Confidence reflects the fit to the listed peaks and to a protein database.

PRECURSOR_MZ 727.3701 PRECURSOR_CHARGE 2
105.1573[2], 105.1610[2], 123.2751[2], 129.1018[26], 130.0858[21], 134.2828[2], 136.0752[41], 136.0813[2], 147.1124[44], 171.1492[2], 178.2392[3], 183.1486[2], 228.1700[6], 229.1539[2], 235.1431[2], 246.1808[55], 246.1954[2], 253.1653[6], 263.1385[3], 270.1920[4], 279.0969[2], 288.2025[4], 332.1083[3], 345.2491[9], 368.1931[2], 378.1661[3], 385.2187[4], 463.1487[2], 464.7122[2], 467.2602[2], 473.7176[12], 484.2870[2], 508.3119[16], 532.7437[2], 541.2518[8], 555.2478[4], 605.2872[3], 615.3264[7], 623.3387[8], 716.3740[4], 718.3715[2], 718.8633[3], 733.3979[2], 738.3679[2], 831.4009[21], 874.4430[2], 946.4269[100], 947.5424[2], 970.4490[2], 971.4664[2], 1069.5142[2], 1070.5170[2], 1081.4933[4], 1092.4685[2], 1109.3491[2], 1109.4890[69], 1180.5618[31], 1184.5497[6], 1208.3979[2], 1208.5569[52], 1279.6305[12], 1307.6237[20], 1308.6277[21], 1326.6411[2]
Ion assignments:
147.1124: y1
246.1808: y2
345.2491: y3
508.3119: y4
623.3387: y5
738.3679: y6
970.4490: y8
1069.5142: y9
1184.5497: y10
270.1920: b2
385.2187: b3
484.2870: b4
615.3264: b5
716.3740: b6
831.4009: b7
946.4269: b8
473.7176: b8^2+
1109.4890: b9
555.2478: b9^2+
1208.5569: b10
1307.6237: b11
129.1018: y1-H2O
130.0858: y1-NH3
228.1700: y2-H2O
229.1539: y2-NH3
253.1653: b2-NH3
368.1931: b3-NH3
467.2602: b4-NH3
464.7122: b8-H2O^2+
1092.4685: b9-NH3
1081.4933: a9
1180.5618: a10
1279.6305: a11
718.3715: precursor-H2O^2+
718.8633: precursor-NH3^2+
235.1431: internal-YV-CO
263.1385: internal-YV
279.0969: internal-DY
332.1083: internal-TDD
378.1661: internal-DYV
463.1487: internal-MTDD
136.0752: imm Y
1070.5170: y9 M+1
1308.6277: b11 M+1
Call: IRDVMTDDYVVK
Match confidence: 99%
Mods: none
Elemental formula: C63H104N16O21S
Matched intensity: 93%
Bond coverage: 10 of 11
Protein match: RagB/SusD family nutrient uptake outer membrane protein (CUB97_06185, A0A2M8M9H4)
Precursor neutral mass: 1452.726 Da

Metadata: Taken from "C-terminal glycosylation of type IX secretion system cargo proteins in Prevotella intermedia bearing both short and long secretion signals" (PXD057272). The sample was taken from Prevotella intermedia ATCC 25611 = DSM 20706. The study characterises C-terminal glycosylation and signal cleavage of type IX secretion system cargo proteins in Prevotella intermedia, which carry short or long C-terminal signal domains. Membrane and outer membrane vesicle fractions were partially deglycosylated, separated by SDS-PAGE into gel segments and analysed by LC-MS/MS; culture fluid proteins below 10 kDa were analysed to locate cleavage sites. Conditions of this sample: strain: ATCC 25611; medium: brain-heart infusion and tryptic soy broth with hemin, vitamin K and cysteine; time: 24 h growth. Cleavage enzyme: trypsin. MS/MS on Orbitrap Fusion Lumos, fragmentation by HCD.